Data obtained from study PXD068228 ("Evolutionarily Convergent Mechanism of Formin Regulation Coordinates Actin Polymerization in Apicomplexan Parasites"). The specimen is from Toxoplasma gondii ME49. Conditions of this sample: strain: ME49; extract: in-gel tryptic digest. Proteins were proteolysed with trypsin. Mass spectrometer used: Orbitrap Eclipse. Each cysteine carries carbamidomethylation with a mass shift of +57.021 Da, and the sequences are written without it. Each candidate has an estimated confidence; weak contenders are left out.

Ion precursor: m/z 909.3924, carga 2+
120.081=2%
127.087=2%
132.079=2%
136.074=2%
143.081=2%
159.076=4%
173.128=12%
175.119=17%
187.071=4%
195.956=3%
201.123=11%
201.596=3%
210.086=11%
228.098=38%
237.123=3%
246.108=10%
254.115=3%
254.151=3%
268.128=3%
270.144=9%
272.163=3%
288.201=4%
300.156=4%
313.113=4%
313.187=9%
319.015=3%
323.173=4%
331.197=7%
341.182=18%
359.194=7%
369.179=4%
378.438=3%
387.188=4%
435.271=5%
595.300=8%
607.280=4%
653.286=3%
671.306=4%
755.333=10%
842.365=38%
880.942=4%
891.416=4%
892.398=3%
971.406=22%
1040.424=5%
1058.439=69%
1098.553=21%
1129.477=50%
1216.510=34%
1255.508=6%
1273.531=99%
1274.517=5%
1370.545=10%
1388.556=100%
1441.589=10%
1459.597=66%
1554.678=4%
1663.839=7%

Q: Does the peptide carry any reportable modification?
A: No, none.

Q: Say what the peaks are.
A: 175.119: y1; 288.201: y2; 435.271: y3; 595.300: y4; 755.333: y5; 842.365: y6; 971.406: y7; 1058.439: y8; 1129.477: y9; 1216.510: y10; 1273.531: y11; 1388.556: y12; 1459.597: y13; 159.076: b2; 246.108: b3; 359.194: b4; 1040.424: y8-H2O; 1255.508: y11-H2O; 1370.545: y12-H2O; 1441.589: y13-H2O; 1554.678: y14-H2O; 228.098: b3-H2O; 341.182: b4-H2O; 671.306: b8-H2O; 331.197: a4; 173.128: internal SL-CO; 187.071: internal AD; 201.123: internal SL; 254.151: internal SLA-H2O; 272.163: internal SLA; 300.156: internal LAD; 387.188: internal SLAD; 120.081: imm F

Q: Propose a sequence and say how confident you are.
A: {"ASSLADGSASESCCFLR": "high"}

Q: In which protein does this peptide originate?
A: RRP12 HEAT domain-containing protein (TGME49_202980, S8GNM8), residues 1277 to 1293.

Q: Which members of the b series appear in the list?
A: b2, b3 and b4.

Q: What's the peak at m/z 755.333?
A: The peak at m/z 755.333 comes from y5, that is, the last 5 residues (CCFLR), charge 1+.